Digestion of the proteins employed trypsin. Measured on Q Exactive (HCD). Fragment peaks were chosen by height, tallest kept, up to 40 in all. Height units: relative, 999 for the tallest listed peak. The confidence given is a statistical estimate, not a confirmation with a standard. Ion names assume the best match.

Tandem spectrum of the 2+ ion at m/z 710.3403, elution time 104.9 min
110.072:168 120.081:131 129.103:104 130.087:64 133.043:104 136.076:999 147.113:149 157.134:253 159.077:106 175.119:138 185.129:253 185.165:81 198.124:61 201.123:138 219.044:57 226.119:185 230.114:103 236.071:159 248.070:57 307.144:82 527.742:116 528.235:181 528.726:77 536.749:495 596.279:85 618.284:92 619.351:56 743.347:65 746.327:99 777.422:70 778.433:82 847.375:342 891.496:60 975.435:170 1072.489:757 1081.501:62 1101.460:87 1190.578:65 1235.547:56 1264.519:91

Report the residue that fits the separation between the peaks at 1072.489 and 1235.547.
Spacing 163.058 -> tyrosine (Y), residue mass 163.063.

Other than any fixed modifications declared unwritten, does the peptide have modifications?
Yes. Present: carbamidomethylation on C8.

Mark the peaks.
mz,ion
175.119,y1
746.327,y5
847.375,y6
975.435,y7
1072.489,y8
536.749,y8²⁺
1235.547,y9
618.284,y9²⁺
185.129,b2
527.742,y8-H2O²⁺
528.235,y8-NH3²⁺
157.134,a2
198.124,int PQ-CO
226.119,int PQ
230.114,int QT
120.081,immonium F
133.043,immonium C(cam)
136.076,immonium Y

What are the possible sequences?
{"ALYPQTTC(cam)FYR": "very strong, 99%"}

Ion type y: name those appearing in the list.
y1, y5, y6, y7, y8 and y9.

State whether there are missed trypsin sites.
No, none.

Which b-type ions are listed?
b2.

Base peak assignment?
Ion immonium Y is the peak at m/z 136.076: the immonium ion of tyrosine.